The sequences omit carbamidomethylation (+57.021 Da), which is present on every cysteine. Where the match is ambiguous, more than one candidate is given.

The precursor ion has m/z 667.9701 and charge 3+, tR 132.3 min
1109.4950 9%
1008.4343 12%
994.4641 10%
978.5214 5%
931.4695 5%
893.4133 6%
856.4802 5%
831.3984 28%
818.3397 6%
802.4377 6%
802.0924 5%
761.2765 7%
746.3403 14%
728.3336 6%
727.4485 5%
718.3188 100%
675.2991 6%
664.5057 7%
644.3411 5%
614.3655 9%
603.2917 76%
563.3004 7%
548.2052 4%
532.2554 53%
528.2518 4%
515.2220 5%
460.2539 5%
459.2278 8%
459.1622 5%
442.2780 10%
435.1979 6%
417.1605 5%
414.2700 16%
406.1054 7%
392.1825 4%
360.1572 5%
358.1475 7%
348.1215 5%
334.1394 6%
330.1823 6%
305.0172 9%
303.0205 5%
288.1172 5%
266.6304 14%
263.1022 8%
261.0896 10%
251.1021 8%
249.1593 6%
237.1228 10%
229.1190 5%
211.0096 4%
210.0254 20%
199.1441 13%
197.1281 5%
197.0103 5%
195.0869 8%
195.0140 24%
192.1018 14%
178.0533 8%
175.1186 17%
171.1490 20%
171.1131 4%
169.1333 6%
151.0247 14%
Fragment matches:
ion	m/z
y1	175.1186
y3	435.1979
y4	532.2554
y4^2	266.6304
y5	603.2917
y6	718.3188
y7	831.3984
y8	994.4641
y9	1109.4950
b2	199.1441
b3	330.1823
b4	459.2278
b6	675.2991
b7	746.3403
b8	893.4133
b9	1008.4343
y4-NH3	515.2220
b5-H2O	528.2518
b7-H2O	728.3336
a2	171.1490
internal LD	229.1190
internal ME	261.0896
internal FD	263.1022
internal SEA	288.1172
internal AFD	334.1394
internal MES	348.1215
internal VME	360.1572
internal DYL	392.1825
internal ESEA	417.1605
Sequences that fit:
1. VVMESEAFDYLDAPMER | firm
Chemical formula: C87H132N20O30S2; Error: +1.3 ppm; Explained intensity: 63%; Backbone bonds with an ion: 13 of 16; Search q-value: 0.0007; Termini: one end was not made by the enzyme; Order not shown by the fragments: S5-E6, M15-E16

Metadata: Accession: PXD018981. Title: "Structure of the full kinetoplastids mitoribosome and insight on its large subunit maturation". Organisms in this study: Leishmania tarentolae and Trypanosoma cruzi cruzi. The digesting enzyme was trypsin. Which instrument? Q Exactive.